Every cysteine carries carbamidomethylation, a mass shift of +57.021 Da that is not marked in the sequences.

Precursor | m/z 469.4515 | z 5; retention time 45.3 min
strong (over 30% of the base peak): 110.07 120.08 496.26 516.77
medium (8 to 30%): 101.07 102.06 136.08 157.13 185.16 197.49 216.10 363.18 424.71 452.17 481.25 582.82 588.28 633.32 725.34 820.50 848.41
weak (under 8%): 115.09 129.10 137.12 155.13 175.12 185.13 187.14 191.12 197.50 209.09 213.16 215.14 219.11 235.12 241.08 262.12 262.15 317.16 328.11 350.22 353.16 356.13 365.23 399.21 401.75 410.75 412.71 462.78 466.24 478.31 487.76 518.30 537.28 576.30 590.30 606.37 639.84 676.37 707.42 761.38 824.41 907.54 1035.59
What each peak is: 175.12 -> y1 +R, 262.15 -> y2 +S, 399.21 -> y3 +H, 496.26 -> y4 +P, 633.32 -> y5 +H, 317.16 -> y5++, 761.38 -> y6 +Q, 848.41 -> y7 +S, 424.71 -> y7++, 481.25 -> y8++ +L, 516.77 -> y9++ +A, 590.30 -> y10++ +F, 365.23 -> b3 +KHV, 478.31 -> b4 +I, 606.37 -> b5 +Q, 707.42 -> b6 +T, 820.50 -> b7 +L, 410.75 -> b7++, 907.54 -> b8 +S, 1035.59 -> b9 +Q, 518.30 -> b9++, 582.82 -> b10++ +E, 401.75 -> b7-H2O++, 157.13 -> int. AL-CO, 185.13 -> int. AL, 185.16 -> int. VI-CO, 187.14 -> int. TL-CO, 191.12 -> int. FA-CO, 213.16 -> int. VI, 215.14 -> int. TL, 216.10 -> int. SQ, 219.11 -> int. FA, 235.12 -> int. HP, 350.22 -> int. HVI, 353.16 -> int. SQH, 363.18 -> int. QHP, 466.24 -> int. LSQH, 101.07 -> immonium Q, 102.06 -> immonium E, 110.07 -> immonium H, 120.08 -> immonium F
Call: KHVIQTLSQEFALSQHPHSR [0.99]
Modified residues: none | Molecular formula: C103H163N33O30 | Explained intensity: 76% | Protein match: Protein VAC14 homolog (VAC14, Q08AM6) | Location: 50-69 | Organism: Homo sapiens | Order not fixed by the main ion series: K1-V3

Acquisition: Origin (species): Homo sapiens. Sample details: strain: HEK293; material: cells; method: SILAC labelling; fraction: 03. Fragmented using HCD.